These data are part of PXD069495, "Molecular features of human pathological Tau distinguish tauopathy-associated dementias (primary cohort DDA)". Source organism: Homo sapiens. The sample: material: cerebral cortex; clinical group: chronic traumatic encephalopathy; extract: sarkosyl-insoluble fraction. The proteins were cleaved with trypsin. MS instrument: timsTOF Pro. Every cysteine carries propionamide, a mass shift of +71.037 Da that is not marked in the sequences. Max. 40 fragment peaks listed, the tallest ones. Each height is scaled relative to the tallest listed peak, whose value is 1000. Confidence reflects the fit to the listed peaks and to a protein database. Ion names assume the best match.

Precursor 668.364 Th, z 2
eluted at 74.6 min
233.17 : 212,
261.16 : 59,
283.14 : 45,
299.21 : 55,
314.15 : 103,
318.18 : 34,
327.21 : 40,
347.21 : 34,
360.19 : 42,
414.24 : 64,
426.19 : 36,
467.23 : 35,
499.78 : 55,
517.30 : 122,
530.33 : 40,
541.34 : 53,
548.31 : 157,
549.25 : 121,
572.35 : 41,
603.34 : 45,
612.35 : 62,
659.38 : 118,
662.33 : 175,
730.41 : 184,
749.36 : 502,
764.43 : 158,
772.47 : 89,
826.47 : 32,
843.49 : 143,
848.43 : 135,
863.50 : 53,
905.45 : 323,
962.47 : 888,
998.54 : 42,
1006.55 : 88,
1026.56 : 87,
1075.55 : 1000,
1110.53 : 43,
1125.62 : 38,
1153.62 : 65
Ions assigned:
* 549.25 = y4
* 662.33 = y5
* 749.36 = y6
* 848.43 = y7
* 905.45 = y8
* 962.47 = y9
* 1075.55 = y10
* 261.16 = b2
* 233.17 = a2
* 414.24 = internal VSLN
Putative peptide: FILGGVSLNEMR, high, 99%
Intensity explained: 62%
Cleavages seen: 7 of 11
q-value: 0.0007